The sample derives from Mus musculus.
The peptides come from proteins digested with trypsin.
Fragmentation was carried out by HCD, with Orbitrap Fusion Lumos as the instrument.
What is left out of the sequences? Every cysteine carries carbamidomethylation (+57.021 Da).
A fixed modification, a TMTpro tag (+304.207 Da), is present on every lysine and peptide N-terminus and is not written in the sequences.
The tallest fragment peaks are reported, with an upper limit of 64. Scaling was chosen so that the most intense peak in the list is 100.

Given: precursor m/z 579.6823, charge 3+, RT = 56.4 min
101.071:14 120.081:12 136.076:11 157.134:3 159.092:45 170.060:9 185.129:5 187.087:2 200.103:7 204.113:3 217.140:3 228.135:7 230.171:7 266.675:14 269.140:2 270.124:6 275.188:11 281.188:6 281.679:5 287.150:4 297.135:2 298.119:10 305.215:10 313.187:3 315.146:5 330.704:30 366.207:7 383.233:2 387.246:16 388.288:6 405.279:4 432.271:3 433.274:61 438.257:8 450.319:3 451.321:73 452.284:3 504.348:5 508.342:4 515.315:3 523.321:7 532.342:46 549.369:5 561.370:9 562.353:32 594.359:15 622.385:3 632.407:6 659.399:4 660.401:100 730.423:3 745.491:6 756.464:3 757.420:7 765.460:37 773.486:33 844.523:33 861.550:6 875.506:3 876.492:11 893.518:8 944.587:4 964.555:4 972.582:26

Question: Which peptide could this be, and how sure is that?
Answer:
1. QVQLAQWQK, 99%

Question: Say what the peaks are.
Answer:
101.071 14 Imm-Q
120.081 12 ?
136.076 11 ?
157.134 3 internal LA-CO
159.092 45 Imm-W
170.060 9 ?
185.129 5 internal LA
187.087 2 ?
200.103 7 internal AQ
204.113 3 ?
217.140 3 ?
228.135 7 internal VQ
230.171 7 ?
266.675 14 ?
269.140 2 ?
270.124 6 ?
275.188 11 ?
281.188 6 ?
281.679 5 y2-NH3^2
287.150 4 internal QW-CO
297.135 2 ?
298.119 10 ?
305.215 10 intact tag
313.187 3 internal QLA
315.146 5 internal QW
330.704 30 ?
366.207 7 ?
383.233 2 y3^2
387.246 16 ?
388.288 6 ?
405.279 4 a1
432.271 3 ?
433.274 61 b1
438.257 8 ?
450.319 3 ?
451.321 73 y1
452.284 3 ?
504.348 5 a2
508.342 4 ?
515.315 3 b2-NH3
523.321 7 ?
532.342 46 b2
549.369 5 ?
561.370 9 y2-H2O
562.353 32 y2-NH3
594.359 15 ?
622.385 3 ?
632.407 6 a3
659.399 4 ?
660.401 100 b3
730.423 3 ?
745.491 6 a4
756.464 3 b4-NH3
757.420 7 ?
765.460 37 y3
773.486 33 b4
844.523 33 b5
861.550 6 ?
875.506 3 y4-H2O
876.492 11 y4-NH3
893.518 8 y4
944.587 4 a6
964.555 4 y5
972.582 26 b6

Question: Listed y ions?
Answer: y1, y3, y4 and y5.